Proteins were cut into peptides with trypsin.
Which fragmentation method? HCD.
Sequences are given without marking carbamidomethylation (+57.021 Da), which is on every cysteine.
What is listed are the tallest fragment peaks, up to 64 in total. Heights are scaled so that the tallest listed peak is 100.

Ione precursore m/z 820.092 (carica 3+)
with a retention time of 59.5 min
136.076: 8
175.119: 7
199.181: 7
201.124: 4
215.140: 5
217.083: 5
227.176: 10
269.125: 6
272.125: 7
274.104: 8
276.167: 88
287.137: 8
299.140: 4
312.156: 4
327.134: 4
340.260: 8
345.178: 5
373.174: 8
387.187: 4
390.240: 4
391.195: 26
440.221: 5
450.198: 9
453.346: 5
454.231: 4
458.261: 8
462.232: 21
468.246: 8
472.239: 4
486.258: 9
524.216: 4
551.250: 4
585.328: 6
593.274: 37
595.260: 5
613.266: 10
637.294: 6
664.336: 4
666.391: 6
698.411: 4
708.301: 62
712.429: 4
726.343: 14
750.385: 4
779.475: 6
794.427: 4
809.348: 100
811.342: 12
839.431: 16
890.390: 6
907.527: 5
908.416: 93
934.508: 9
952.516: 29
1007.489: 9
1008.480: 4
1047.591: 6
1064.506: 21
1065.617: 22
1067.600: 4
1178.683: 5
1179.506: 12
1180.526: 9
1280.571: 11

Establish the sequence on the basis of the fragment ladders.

Precursor m/z = 820.092, charge = 3+, neutral mass = 2457.254 Da.

y-ion series, C-terminus onward, starting at 19.018 (water plus a proton):
y1 175.119: +156.101 = R
y2 276.167: +101.048 = T
y3 391.195: +115.028 = D
y4 462.232: +71.037 = A
y5 593.274: +131.042 = M
y6 708.301: +115.027 = D
y7 809.348: +101.047 = T
y8 908.416: +99.068 = V
y9 1007.489: +99.073 = V
y10 1064.506: +57.017 = G
y12 1280.571: +216.065 = a gap consistent with D + T, or E + S
End of the y ladder to MH+: 1177.69 = residues not identified by this step

b ladder, read from the N-terminal end, beginning with a proton (1.007):
b ion 287.137: +286.130 = residues not identified by this step
b ion 450.198: +163.061 = Y
b ion 613.266: +163.068 = Y
b ion 726.343: +113.077 = L/I
b ion 839.431: +113.088 = L/I
b ion 952.516: +113.085 = L/I
b ion 1178.683: +226.167 = tentatively L/I + L/I

What the steps support is {286.130}YYLLL{226.167}{216.065}GVVTDMADTR; they leave the rest open. L is written for L/I.

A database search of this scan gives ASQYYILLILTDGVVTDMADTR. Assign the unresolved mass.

286.130 Da is ASQ, whose residues add up to 286.128.
226.167 Da is IL, whose residues add up to 226.168.
216.065 Da is TD, whose residues add up to 216.075.
Its calculated mass is 2457.246 Da, and the precursor gives 2457.254.

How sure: very high
Peak labels: 175.12 (y1) | 276.17 (y2) | 391.20 (y3) | 462.23 (y4) | 593.27 (y5) | 708.30 (y6) | 809.35 (y7) | 908.42 (y8) | 1007.49 (y9) | 1064.51 (y10) | 1280.57 (y12) | 287.14 (b3) | 450.20 (b4) | 613.27 (b5) | 726.34 (b6) | 839.43 (b7) | 952.52 (b8) | 1178.68 (b10) | 269.13 (b3-18) | 934.51 (b8-18) | 1047.59 (b9-18) | 199.18 (internal IL-28) | 201.12 (internal VT) | 215.14 (internal LT) | 217.08 (internal TD) | 227.18 (internal IL) | 272.13 (internal DGV) | 274.10 (internal TDG) | 299.14 (internal YY-28) | 327.13 (internal YY) | 340.26 (internal ILL) | 373.17 (internal TDGV) | 387.19 (internal LTDG) | 390.24 (internal YIL) | 440.22 (internal YYI) | 453.35 (internal ILLI) | 136.08 (Imm-Y)